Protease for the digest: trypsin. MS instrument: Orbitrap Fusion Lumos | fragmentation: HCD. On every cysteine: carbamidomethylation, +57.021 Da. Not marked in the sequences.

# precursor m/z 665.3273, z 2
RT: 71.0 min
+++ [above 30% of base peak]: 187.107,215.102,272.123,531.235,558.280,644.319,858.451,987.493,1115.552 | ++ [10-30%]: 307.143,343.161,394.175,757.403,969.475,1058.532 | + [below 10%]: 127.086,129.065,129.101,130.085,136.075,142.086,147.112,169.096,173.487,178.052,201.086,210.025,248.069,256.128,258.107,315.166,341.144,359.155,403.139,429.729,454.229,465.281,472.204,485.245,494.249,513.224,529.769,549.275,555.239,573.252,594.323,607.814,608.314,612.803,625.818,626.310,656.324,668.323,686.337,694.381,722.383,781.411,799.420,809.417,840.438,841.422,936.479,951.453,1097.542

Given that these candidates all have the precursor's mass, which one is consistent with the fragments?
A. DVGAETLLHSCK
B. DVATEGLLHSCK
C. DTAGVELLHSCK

Candidate A, DVGAETLLHSCK. b and y ions matched: 23 for A, 14 for B and 11 for C.

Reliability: 99%
Identified fragments:
187.11: a2
1115.55: y10
272.12: b3
531.24: y4
558.28: y10^2
858.45: y7
987.49: y8
644.32: y5
215.10: b2
394.18: y3
757.40: y6
969.48: y8-H2O
343.16: b4
307.14: y2
1058.53: y9
513.22: y4-H2O
549.28: y10-H2O^2
1097.54: y10-H2O
258.11: int GAE
147.11: y1
529.77: y9^2
485.25: y8-H2O^2
129.07: int GA
129.10: y1-H2O
608.31: y11^2 iso1
607.81: y11^2
626.31: y5-H2O
429.73: y7^2
656.32: prec-H2O^2
573.25: b6
840.44: y7-H2O
494.25: y8^2
668.32: b7-H2O
555.24: b6-H2O
315.17: a4
359.16: int GAET
472.20: b5
686.34: b7
465.28: int TLLH
130.09: y1-NH3
936.48: b9
799.42: b8
841.42: y7-NH3
248.07: int SC
201.09: int AE
781.41: b8-H2O